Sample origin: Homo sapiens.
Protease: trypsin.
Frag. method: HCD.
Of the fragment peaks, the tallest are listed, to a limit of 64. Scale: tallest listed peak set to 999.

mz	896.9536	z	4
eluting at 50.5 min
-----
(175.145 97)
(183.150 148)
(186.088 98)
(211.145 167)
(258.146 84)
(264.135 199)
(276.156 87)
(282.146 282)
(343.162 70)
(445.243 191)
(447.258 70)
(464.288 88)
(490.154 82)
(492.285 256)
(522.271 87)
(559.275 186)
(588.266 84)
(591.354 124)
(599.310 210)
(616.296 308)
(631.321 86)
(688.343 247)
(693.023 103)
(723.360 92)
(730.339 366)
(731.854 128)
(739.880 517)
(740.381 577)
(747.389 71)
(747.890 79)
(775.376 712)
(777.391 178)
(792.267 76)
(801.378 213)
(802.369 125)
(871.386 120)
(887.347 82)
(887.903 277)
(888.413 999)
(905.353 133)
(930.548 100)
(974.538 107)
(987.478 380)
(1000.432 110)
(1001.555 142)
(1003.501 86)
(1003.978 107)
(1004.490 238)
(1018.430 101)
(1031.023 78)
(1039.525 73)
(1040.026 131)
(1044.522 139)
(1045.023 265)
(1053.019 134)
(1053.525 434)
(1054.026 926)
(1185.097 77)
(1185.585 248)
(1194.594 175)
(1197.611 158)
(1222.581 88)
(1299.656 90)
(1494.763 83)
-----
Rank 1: EKSQDGGELTSPALGLASHQ(+0.98)VPPSPLVSANGPGEEK, moderate, 75% / EKSQ(+0.98)DGGELTSPALGLASHQVPPSPLVSANGPGEEK, very low, 10%
Precursor neutral mass: 3583.785 Da
What each peak is for the leading candidate:
276.156: y2
559.275: y5
616.296: y6
730.339: y7
801.378: y8
888.413: y9
987.478: y10
1197.611: y12
599.310: y12^2+
739.880: y15^2+
258.146: b2
588.266: b5
1004.490: b20^2+
1054.026: b21^2+
1194.594: b24^2+
1299.656: b26^2+
871.386: y9-NH3
1045.023: b21-H2O^2+
1185.585: b24-H2O^2+
183.150: int PL-CO
186.088: int AN
211.145: int PL
264.135: int PPS-H2O
282.146: int PPS
492.285: int PPSPL
591.354: int PPSPLV
740.381: y15^2+ isotope